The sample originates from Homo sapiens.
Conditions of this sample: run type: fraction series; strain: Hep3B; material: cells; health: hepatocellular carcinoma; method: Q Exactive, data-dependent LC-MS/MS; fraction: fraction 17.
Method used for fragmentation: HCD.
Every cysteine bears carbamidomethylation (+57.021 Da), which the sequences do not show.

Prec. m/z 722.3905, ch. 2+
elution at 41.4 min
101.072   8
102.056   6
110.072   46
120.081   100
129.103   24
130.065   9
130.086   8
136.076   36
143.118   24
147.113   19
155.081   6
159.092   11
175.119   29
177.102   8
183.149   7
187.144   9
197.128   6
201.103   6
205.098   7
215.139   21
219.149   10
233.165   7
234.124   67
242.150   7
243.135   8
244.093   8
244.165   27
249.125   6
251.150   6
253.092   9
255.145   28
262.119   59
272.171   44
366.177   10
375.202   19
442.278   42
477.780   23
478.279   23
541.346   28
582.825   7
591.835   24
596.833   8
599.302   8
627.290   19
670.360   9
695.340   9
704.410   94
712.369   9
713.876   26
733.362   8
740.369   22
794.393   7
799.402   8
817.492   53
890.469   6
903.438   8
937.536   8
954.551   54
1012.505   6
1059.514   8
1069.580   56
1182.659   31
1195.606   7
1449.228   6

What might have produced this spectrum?
NFLDHLYVGIPR (0.99)

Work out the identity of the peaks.
H immonium	110.072
F immonium	120.081
Y immonium	136.076
y1	175.119
a2	234.124
int HL	251.150
int DH	253.092
y2-NH3	255.145
b2	262.119
y2	272.171
int LDH	366.177
b3	375.202
y4	442.278
y8++	477.780
y8++ isotope	478.279
y5	541.346
y10-H2O++	582.825
y10++	591.835
b5	627.290
y6	704.410
precursor-NH3++	713.876
b6	740.369
y7	817.492
b7	903.438
y8	954.551
y9	1069.580
y10	1182.659

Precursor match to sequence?
Calc. m/z 722.3908, error -0.4 ppm.